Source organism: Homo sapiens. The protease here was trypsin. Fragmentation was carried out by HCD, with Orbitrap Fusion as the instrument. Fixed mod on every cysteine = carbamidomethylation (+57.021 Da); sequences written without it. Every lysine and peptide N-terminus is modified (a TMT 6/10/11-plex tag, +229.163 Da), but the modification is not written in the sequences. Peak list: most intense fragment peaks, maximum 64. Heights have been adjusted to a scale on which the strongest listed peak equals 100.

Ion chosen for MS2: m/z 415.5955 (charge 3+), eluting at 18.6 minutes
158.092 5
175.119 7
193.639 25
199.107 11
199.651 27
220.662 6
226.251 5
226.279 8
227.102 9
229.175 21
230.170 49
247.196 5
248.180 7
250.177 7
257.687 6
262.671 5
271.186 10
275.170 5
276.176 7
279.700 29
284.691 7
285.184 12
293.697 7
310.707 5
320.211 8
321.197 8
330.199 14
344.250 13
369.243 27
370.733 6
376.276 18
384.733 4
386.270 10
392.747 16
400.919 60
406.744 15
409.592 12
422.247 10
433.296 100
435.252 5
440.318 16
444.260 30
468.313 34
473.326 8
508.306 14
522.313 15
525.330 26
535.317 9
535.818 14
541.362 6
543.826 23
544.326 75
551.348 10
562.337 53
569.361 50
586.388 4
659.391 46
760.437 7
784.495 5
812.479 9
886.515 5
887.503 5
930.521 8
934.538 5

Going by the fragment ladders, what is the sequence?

Neutral mass 1243.765 Da (precursor m/z 415.5955, 3+).

y series read C-terminus first; origin at water plus a proton (19.018):
y1 376.276: +357.258 = K(+229.16)
y2 433.296: +57.020 = G
y3 562.337: +129.041 = E
y4 659.391: +97.054 = P
y5 760.437: +101.046 = T
From the final y ion to the full peptide (MH+): 484.33 = possibly R + V, after taking off the terminal +229.16 (order not shown)

Start at 1.007 (a proton) and follow the b series from the N-terminus:
b1 386.270: +385.263 = R with the terminal +229.16
b3 586.388: +200.118 = possibly L/I + S, or T + V (order not shown)
b5 812.479: +226.091 = possibly E + P (order not shown)
Delta mass, final b ion to full peptide (MH+ minus water): 414.28 = possibly G + K(+229.16) (order not shown)

Between the cleavages of b 386.270 and y 760.437, by the precursor mass: 99.07 = V

With a calculated mass of 1243.765 Da, RVTPEGK is the matched peptide.

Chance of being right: 99%
Fragment assignments:
ion	m/z
y2	433.296
y3-H2O	544.326
y3	562.337
b3-NH3	569.361
whole tag	230.170
y4	659.391
b2-NH3	468.313
b1++	193.639
y1	376.276
b5++	406.744
y4++	330.199
precursor-H2O+++	409.592
b3-NH3++	285.184
internal TP	199.107
b1	386.270
internal PE	227.102
b5	812.479
y4-H2O++	321.197
b3-H2O++	284.691
b3++	293.697
y5	760.437
b6++	435.252
b3	586.388